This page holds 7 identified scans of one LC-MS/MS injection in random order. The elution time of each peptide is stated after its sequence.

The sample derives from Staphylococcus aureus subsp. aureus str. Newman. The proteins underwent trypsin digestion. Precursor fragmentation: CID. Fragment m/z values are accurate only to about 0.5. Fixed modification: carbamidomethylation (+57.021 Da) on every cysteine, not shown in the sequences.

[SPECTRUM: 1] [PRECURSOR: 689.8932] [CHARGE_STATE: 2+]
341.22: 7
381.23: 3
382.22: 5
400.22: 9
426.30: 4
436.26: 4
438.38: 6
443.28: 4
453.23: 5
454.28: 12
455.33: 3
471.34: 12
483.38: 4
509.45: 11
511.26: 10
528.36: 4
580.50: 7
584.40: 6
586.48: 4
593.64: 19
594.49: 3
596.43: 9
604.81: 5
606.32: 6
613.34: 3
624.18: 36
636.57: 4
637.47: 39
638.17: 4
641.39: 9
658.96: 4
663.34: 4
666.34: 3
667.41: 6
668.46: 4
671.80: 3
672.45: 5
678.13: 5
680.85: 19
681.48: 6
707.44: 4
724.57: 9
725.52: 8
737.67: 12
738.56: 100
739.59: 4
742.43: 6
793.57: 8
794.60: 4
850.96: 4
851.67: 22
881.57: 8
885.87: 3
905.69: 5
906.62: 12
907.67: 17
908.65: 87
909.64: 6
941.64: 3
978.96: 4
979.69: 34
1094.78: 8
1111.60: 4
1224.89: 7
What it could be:
1. LGNDAGITGAAGLIK[Label:13C(6)15N(2)], almost certain, 99%
What each peak is: 382.22 -> b4-H2O | 400.22 -> b4 | 438.38 -> y4 | 443.28 -> a5 | 453.23 -> b5-H2O | 454.28 -> b5-NH3 | 455.33 -> b5-NH3 M+1 | 471.34 -> b5 | 509.45 -> y5 | 511.26 -> b6-NH3 | 528.36 -> b6 | 580.50 -> y6 | 637.47 -> y7 | 641.39 -> b7 | 680.85 -> p-H2O²⁺ | 724.57 -> b8-H2O | 738.56 -> y8 | 739.59 -> y8 M+1 | 742.43 -> b8 | 851.67 -> y9 | 908.65 -> y10 | 909.64 -> y10 M+1 | 941.64 -> b11 | 979.69 -> y11 | 1094.78 -> y12 | 1111.60 -> b13 | 1224.89 -> b14
Eluted at 82.0 min

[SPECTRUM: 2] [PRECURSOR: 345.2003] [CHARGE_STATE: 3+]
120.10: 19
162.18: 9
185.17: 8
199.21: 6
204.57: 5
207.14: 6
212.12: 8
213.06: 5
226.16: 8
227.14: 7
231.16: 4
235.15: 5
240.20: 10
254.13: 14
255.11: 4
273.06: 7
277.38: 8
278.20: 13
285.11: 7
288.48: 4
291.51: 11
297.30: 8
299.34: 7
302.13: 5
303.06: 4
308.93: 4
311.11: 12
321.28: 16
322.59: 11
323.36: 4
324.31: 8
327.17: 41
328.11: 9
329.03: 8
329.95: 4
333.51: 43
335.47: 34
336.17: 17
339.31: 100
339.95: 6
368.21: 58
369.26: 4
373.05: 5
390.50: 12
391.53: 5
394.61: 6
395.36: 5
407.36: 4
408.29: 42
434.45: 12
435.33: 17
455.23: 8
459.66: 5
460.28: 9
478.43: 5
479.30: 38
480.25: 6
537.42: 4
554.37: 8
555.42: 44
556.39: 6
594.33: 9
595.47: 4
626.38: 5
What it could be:
1. R[Label:13C(6)15N(4)]SPQFSK[Label:13C(6)15N(2)]R[Label:13C(6)15N(4)], highly likely, 95%
What each peak is: 120.10 -> imm F | 185.17 -> y1 | 226.16 -> a2 | 240.20 -> b4²⁺ | 254.13 -> b2 | 278.20 -> y4²⁺ | 321.28 -> y2 | 339.31 -> p-H2O³⁺ | 408.29 -> y3 | 434.45 -> y7²⁺ | 479.30 -> b4 | 480.25 -> b4 M+1 | 555.42 -> y4 | 556.39 -> y4 M+1 | 626.38 -> b5
Eluted at 6.2 min

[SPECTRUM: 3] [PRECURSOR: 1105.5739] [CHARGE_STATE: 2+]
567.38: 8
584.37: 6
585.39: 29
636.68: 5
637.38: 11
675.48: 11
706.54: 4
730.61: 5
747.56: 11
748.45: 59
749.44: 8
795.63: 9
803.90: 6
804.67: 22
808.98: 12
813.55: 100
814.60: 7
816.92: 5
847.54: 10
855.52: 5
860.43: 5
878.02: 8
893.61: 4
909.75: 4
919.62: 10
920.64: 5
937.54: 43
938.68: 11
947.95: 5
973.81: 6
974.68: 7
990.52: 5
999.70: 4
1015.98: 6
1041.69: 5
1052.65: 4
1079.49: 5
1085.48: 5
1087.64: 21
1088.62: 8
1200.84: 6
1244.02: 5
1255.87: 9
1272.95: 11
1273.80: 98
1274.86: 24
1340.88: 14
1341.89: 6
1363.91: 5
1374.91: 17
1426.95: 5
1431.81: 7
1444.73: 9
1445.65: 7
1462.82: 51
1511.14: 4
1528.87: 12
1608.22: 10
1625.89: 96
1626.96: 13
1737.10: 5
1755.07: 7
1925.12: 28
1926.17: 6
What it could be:
1. VYGK[Label:13C(6)15N(2)]EPPGTPPMTVPHLDTR[Label:13C(6)15N(4)], almost certain, 99%
What each peak is: 567.38 -> b5-H2O | 585.39 -> b5 | 637.38 -> y11²⁺ | 748.45 -> y6 | 749.44 -> y6 M+1 | 804.67 -> y15-H2O²⁺ | 813.55 -> y15²⁺ | 847.54 -> y7 | 878.02 -> y16²⁺ | 919.62 -> b9-H2O | 937.54 -> b9 | 938.68 -> b9 M+1 | 974.68 -> y18²⁺ | 1079.49 -> y9 | 1273.80 -> y11 | 1274.86 -> y11 M+1 | 1363.91 -> b13 | 1374.91 -> y12 | 1431.81 -> y13 | 1444.73 -> b14-H2O | 1445.65 -> b14-H2O M+1 | 1462.82 -> b14 | 1528.87 -> y14 | 1625.89 -> y15 | 1626.96 -> y15 M+1 | 1755.07 -> y16 | 1925.12 -> b18 | 1926.17 -> b18 M+1
Eluted at 67.9 min

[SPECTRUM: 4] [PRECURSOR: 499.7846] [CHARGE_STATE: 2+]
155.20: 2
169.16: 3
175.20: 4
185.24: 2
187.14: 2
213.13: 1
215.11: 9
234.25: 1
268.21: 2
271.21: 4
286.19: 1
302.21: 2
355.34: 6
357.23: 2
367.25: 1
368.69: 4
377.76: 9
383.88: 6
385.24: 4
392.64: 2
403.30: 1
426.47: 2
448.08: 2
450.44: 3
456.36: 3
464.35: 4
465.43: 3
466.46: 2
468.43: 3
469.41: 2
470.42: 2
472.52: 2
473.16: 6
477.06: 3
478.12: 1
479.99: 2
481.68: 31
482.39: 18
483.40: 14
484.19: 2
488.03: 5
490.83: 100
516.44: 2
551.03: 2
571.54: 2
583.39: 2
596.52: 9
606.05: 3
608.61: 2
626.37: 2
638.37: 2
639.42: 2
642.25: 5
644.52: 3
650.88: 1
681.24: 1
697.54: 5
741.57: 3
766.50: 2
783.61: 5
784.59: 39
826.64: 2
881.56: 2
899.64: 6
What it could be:
1. VDSTLQSLK[Label:13C(6)15N(2)], almost certain, 99%
What each peak is: 215.11 -> b2 | 268.21 -> y2 | 355.34 -> y3 | 385.24 -> b4-H2O | 403.30 -> b4 | 450.44 -> y8²⁺ | 483.40 -> y4 | 490.83 -> p-H2O²⁺ | 516.44 -> b5 | 596.52 -> y5 | 626.37 -> b6-H2O | 644.52 -> b6 | 697.54 -> y6 | 766.50 -> y7-H2O | 784.59 -> y7 | 899.64 -> y8
Eluted at 47.5 min

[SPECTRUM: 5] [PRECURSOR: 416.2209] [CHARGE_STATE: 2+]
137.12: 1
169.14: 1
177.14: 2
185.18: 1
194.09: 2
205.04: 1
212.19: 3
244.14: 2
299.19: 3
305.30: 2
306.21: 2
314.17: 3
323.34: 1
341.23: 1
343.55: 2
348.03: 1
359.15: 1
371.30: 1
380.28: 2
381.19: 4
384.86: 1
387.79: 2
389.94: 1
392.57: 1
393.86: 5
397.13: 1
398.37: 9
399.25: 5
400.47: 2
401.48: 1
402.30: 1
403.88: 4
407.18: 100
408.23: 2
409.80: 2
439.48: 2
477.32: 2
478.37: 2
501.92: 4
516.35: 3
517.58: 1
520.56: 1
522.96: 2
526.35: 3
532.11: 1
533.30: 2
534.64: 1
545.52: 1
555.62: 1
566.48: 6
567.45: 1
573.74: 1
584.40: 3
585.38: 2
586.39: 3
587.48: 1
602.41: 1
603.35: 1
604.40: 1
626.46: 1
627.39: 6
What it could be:
1. GFTNINR[Label:13C(6)15N(4)], highly likely, 95%
What each peak is: 177.14 -> a2 | 299.19 -> y2 | 306.21 -> b3 | 314.17 -> y5²⁺ | 387.79 -> y6²⁺ | 407.18 -> p-H2O²⁺ | 516.35 -> b5-NH3 | 526.35 -> y4 | 533.30 -> b5 | 627.39 -> y5
Eluted at 34.3 min

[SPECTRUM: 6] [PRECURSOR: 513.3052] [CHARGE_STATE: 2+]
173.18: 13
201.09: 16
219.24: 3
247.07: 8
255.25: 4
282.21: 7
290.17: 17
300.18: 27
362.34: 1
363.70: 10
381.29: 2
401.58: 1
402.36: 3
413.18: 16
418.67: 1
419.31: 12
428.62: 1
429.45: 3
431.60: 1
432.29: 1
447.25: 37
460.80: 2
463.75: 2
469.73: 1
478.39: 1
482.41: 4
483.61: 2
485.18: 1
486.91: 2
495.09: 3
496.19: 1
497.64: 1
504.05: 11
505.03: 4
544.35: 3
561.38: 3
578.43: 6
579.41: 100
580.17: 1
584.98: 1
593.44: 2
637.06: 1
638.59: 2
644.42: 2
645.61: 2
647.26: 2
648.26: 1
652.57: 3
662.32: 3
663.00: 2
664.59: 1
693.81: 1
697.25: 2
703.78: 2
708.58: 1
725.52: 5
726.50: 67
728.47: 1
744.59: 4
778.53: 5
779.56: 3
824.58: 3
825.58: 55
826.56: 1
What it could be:
1. SIVFPTVPR[Label:13C(6)15N(4)], almost certain, 99%
What each peak is: 173.18 -> a2 | 201.09 -> b2 | 290.17 -> y5²⁺ | 300.18 -> b3 | 363.70 -> y6²⁺ | 413.18 -> y7²⁺ | 419.31 -> a4 | 429.45 -> b4-H2O | 447.25 -> b4 | 482.41 -> y4 | 544.35 -> b5 | 561.38 -> y5-H2O | 579.41 -> y5 | 726.50 -> y6 | 744.59 -> b7 | 825.58 -> y7 | 826.56 -> y7 M+1
Eluted at 79.9 min

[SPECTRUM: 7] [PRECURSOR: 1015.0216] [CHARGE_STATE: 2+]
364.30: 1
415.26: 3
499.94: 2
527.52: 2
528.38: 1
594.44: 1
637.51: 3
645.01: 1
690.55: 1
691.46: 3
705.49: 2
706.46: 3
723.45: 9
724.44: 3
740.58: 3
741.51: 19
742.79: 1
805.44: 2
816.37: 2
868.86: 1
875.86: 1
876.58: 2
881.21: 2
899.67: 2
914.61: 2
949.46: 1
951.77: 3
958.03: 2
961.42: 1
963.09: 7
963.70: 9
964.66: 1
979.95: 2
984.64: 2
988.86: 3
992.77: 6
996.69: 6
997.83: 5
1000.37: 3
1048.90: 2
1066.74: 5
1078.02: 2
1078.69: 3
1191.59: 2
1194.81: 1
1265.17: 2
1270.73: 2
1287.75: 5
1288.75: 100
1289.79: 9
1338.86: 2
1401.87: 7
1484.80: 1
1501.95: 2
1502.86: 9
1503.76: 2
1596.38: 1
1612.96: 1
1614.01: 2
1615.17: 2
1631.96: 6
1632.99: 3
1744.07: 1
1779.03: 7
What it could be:
1. NK[Label:13C(6)15N(2)]FETLPIDSANYIETR[Label:13C(6)15N(4)], almost certain, 99%
What each peak is: 415.26 -> y3 | 527.52 -> b4 | 691.46 -> y5 | 723.45 -> b6-H2O | 741.51 -> b6 | 805.44 -> y6 | 876.58 -> y7 | 951.77 -> b8 | 958.03 -> y16²⁺ | 963.70 -> y8 | 964.66 -> y8 M+1 | 1066.74 -> b9 | 1078.69 -> y9 | 1288.75 -> y11 | 1289.79 -> y11 M+1 | 1338.86 -> b12 | 1401.87 -> y12 | 1501.95 -> b13 | 1502.86 -> y13 | 1503.76 -> y13 M+1 | 1631.96 -> y14 | 1632.99 -> y14 M+1 | 1779.03 -> y15
Eluted at 89.5 min